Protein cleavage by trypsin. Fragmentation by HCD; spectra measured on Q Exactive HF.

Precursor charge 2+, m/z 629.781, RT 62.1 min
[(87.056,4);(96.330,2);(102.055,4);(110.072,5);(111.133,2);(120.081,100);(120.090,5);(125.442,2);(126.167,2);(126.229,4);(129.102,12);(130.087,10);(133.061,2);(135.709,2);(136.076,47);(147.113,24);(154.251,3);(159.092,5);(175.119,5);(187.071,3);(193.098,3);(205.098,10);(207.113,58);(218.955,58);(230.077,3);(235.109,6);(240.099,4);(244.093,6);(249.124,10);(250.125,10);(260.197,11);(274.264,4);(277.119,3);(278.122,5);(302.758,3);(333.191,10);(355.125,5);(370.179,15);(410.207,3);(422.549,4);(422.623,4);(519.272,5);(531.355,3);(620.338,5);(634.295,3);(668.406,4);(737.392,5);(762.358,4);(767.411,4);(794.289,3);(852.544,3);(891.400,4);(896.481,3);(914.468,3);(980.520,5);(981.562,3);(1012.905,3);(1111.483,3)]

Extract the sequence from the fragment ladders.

With m/z 629.781 and charge 2+, the precursor has a neutral mass of 1257.547 Da.

Reading from the C-terminal end, the y series starts at water plus a proton (19.018):
y1 147.113: +128.095 = K
y2 333.191: +186.078 = W
y3 519.272: +186.081 = W
y4 634.295: +115.023 = D
y5 762.358: +128.063 = Q
y6 891.400: +129.042 = E
y8 1111.483: +220.083 = a gap that could be G + Y
From the final y ion to the full peptide (MH+): 147.07 = F

Sequence with mass gaps: F[220.083]EQDWWK.

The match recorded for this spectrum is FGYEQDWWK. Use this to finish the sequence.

- GY: calculated 220.085, observed 220.083
The whole peptide comes to 1257.545 Da, against 1257.547 measured.

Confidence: firm
Fragment annotation: imm. E at 102.055, imm. F at 120.081, y1-H2O at 129.102, y1-NH3 at 130.087, imm. Y at 136.076, y1 at 147.113, imm. W at 159.092, b2 at 205.098, QD internal at 244.093, y2 at 333.191, y3 at 519.272, y4 at 634.295, y5 at 762.358, y6 at 891.400, y8 at 1111.483